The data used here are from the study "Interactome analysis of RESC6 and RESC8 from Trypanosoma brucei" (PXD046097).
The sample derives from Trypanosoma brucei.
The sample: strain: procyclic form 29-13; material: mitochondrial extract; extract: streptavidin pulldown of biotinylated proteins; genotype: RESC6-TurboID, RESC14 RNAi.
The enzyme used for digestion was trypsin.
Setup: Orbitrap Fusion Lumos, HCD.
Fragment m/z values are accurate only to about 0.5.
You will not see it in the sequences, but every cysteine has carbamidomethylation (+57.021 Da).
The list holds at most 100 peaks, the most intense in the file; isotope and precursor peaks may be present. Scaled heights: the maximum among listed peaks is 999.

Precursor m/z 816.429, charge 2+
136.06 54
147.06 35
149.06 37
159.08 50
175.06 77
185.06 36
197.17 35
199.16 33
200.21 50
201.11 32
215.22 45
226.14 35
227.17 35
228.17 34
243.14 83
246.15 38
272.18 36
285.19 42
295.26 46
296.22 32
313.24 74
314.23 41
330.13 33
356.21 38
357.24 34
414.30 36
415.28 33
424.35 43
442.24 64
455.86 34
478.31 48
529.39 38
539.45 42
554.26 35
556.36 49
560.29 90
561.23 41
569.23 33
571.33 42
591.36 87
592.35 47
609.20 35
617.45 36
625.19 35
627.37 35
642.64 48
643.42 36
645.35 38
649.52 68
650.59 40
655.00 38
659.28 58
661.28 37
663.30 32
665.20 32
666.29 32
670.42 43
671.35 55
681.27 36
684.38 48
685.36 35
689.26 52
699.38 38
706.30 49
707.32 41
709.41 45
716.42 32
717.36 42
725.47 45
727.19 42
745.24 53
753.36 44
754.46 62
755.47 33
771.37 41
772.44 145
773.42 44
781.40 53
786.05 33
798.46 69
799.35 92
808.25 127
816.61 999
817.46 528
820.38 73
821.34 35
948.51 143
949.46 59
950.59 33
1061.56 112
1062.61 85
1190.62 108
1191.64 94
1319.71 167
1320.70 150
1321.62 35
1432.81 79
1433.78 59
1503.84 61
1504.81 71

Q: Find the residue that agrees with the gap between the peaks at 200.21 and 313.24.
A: It works out to 113.03, which fits leucine or isoleucine (L/I) (residue mass 113.08).

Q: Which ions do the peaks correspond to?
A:
175.06  y1+ +R
478.31  y4+ +TAM
591.36  y5+ +L
706.30  y6+ +D
820.38  y7+ +N
948.51  y8+ +Q
1061.56  y9+ +L
1190.62  y10+ +E
1319.71  y11+ +E
1432.81  y12+ +I
1503.84  y13+ +A
200.21  b2+ +KA
313.24  b3+ +I
442.24  b4+ +E
571.33  b5+ +E
684.38  b6+ +L
295.26  b3-H2O+
424.35  b4-H2O+
554.26  b5-NH3+
285.19  a3+
414.30  a4+
821.34  y7+ isotope
949.46  y8+ isotope
1062.61  y9+ isotope
1191.64  y10+ isotope
1320.70  y11+ isotope
1433.78  y12+ isotope
1504.81  y13+ isotope

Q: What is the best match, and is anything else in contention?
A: KAIEELQNDLTAMR
Match confidence: 0.99

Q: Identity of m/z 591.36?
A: Ion: y5+. m/z: 591.36. Corresponds to the last 5 residues (LTAMR), charge 1+.